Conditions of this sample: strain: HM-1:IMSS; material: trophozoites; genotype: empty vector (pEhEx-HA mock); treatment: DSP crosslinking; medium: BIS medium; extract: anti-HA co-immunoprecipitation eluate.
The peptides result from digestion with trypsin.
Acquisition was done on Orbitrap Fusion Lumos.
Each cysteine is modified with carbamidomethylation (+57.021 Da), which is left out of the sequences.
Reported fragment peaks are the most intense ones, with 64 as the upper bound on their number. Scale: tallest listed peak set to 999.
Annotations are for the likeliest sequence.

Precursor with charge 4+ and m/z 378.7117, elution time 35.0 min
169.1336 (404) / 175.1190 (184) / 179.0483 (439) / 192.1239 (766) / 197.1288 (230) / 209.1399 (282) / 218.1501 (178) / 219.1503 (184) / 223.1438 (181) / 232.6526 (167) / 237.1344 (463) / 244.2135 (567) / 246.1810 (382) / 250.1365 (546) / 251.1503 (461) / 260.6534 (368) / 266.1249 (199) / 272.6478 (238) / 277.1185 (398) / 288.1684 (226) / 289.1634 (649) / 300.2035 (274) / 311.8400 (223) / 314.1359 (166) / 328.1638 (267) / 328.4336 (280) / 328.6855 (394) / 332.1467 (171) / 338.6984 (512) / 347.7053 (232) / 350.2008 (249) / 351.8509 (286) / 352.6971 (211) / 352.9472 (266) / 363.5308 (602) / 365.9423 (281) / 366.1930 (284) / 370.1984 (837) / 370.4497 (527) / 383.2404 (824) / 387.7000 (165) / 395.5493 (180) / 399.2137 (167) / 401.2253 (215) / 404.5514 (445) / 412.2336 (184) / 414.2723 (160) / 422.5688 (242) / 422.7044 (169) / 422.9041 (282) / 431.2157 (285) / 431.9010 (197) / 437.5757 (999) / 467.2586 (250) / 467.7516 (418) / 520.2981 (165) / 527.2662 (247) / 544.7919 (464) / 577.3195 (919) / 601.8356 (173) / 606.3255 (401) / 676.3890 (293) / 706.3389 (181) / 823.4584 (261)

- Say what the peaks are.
  246.1810	y2
383.2404	y3
192.1239	y3(2+)
520.2981	y4
260.6534	y4(2+)
577.3195	y5
289.1634	y5(2+)
676.3890	y6
338.6984	y6(2+)
823.4584	y7
412.2336	y7(2+)
544.7919	y9(2+)
363.5308	y9(3+)
401.2253	y10(3+)
350.2008	y12(4+)
467.7516	y8-NH3(2+)
272.6478	b5-NH3(2+)
332.1467	internal-GHH
431.2157	internal-VGHH

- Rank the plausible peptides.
  1. NPVLHQFVGHHVK - 0.99